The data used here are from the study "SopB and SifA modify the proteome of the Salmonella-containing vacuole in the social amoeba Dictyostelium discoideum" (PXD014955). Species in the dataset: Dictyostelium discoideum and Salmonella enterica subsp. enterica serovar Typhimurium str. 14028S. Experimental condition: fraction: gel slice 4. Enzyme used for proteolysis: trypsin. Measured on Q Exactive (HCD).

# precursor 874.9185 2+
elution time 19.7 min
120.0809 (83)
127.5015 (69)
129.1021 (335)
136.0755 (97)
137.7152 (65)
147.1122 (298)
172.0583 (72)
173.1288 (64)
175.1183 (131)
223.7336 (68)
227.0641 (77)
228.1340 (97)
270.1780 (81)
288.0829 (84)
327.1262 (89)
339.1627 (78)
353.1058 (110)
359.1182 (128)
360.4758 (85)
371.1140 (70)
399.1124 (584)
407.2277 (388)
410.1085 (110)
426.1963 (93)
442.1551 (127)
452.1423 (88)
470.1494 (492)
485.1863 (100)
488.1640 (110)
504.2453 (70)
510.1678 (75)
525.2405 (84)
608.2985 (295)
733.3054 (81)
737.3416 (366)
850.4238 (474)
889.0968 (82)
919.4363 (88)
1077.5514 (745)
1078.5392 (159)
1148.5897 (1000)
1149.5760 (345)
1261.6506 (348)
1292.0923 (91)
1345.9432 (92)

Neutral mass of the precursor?
By the relation M = (m/z − 1.00728) × 2, M is 1747.822 Da.

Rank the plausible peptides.
EDGDALANLLESNPYK, probability 0.99

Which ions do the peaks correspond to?
y1-18 (129.1021) | immonium Y (136.0755) | y1 (147.1122) | b2-18 (227.0641) | int NL (228.1340) | int DGD (288.0829) | int DGDA (359.1182) | b4-18 (399.1124) | y3 (407.2277) | b5-18 (470.1494) | b5 (488.1640) | y4-17 (504.2453) | y5 (608.2985) | y6 (737.3416) | y7 (850.4238) | y9 (1077.5514) | y10 (1148.5897)

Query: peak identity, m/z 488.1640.
What appears at m/z 488.1640 is b5, namely the first 5 residues (EDGDA), charge 1+.

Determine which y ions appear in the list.
y1, y3, y5, y6, y7, y9 and y10.